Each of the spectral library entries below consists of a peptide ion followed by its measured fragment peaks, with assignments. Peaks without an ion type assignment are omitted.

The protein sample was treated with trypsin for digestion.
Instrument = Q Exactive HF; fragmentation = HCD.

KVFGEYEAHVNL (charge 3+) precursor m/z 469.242
120.0807 : 206 <immonium F>
132.1019 : 201 <y1>
136.0756 : 1000 <immonium Y>
159.0766 : 17 <int GE-28>
181.1092 : 31 <int AH-28>
187.0717 : 25 <int GE>
200.1766 : 28 <a2>
205.0987 : 28 <int FG>
209.1032 : 116 <int AH>
209.1405 : 29 <int HV-28>
210.1613 : 31 <b2-18>
211.1449 : 17 <b2-17>
219.1505 : 26 <int VF-28>
228.1709 : 49 <b2>
237.1341 : 29 <int HV>
247.1450 : 23 <int VF>
308.1712 : 51 <int AHV>
320.1366 : 37 <int EAH-18>
334.1398 : 49 <int FGE>
338.1447 : 71 <int EAH>
375.2396 : 22 <b3>
432.2627 : 26 <b4>
437.2130 : 31 <int EAHV>
501.2121 : 22 <int YEAH>
533.3079 : 31 <a5>
553.3131 : 22 <y5>
561.3053 : 73 <b5>
724.3770 : 22 <b6>
924.4492 : 47 <b8>
Posterior probability: 99%

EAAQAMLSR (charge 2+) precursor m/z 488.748
158.0924 : 177 <y1-17>
173.0921 : 878 <a2>
175.1190 : 881 <y1>
183.0767 : 256 <b2-18>
201.0870 : 266 <b2>
245.1276 : 141 <y2-17>
254.1140 : 144 <b3-18>
262.1516 : 266 <y2>
271.1414 : 205 <int AAQ>
375.2362 : 259 <y3>
382.1718 : 121 <b4-18>
453.2079 : 101 <b5-18>
506.2767 : 475 <y4>
577.3137 : 1000 <y5>
688.3452 : 367 <y6-17>
705.3719 : 391 <y6>
776.4090 : 425 <y7>
847.4427 : 85 <y8>
Posterior probability: 99%